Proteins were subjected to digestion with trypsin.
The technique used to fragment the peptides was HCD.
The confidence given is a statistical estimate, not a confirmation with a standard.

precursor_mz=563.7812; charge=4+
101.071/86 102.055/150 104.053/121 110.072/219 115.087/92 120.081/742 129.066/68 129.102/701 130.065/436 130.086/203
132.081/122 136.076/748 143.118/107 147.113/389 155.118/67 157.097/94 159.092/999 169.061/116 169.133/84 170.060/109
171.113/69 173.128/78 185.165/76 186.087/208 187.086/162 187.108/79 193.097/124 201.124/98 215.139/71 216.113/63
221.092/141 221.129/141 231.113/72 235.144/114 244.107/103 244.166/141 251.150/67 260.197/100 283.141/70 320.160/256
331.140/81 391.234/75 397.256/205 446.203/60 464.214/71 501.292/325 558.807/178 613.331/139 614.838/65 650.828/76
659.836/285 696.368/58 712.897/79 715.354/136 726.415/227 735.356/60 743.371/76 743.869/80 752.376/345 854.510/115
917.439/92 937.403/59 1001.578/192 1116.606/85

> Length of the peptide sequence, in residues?
20 residues in total.

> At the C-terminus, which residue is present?
That is lysine (K).

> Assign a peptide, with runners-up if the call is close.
{"VGYVSGWGQSDN(+0.98)FKLTDHLK": 0.99}

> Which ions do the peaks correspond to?
imm. Q 101.07
imm. H 110.07
imm. F 120.08
a2 129.10
y1-NH3 130.09
imm. Y 136.08
y1 147.11
b2 157.10
imm. W 159.09
int GQ 186.09
int VS 187.11
int GY-CO 193.10
int LT 215.14
int GW-CO 216.11
int GY 221.09
int GW 244.11
int HL 251.15
y2 260.20
b3 320.16
int SGW 331.14
y3 397.26
y8^2+ 501.29
y9^2+ 558.81
y5 613.33
y11-H2O^2+ 650.83
y11^2+ 659.84
y12-NH3^2+ 715.35
y6 726.42
y13-H2O^2+ 743.37
y13-NH3^2+ 743.87
y13^2+ 752.38
y7 854.51
y16^2+ 917.44
y8 1001.58
y9 1116.61

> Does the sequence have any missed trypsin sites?
Number missed: 1, directly after K14.

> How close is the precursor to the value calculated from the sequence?
From the calculated m/z, 563.7800, an error of +2.1 ppm follows.

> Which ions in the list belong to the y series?
y1, y2, y3, y5, y6, y7, y8, y9, y11, y13 and y16.